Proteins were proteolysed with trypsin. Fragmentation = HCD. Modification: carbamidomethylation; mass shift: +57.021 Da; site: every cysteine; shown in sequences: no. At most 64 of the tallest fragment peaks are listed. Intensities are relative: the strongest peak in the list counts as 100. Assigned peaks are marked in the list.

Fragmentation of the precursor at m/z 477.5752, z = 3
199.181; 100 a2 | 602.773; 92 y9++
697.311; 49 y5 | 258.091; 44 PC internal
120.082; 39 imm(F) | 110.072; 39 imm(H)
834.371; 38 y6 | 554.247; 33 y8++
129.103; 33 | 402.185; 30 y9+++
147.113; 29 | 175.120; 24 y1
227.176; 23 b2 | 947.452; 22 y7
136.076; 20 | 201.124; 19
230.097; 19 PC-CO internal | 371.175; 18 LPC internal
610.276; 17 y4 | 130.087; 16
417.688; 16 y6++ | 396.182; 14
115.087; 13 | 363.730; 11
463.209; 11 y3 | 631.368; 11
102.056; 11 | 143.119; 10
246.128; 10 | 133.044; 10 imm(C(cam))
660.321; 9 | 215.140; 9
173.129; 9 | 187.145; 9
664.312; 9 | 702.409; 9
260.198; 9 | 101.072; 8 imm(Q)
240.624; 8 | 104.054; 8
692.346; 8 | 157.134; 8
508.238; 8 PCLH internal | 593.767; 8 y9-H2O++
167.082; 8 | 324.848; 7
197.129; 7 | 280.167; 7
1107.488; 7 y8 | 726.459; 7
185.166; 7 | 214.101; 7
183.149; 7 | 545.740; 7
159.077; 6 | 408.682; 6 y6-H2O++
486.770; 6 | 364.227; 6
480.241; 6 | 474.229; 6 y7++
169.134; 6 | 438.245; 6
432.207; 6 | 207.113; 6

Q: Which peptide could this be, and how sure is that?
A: LLPCLHSFCQR
How sure: firm, 99%
Also possible: none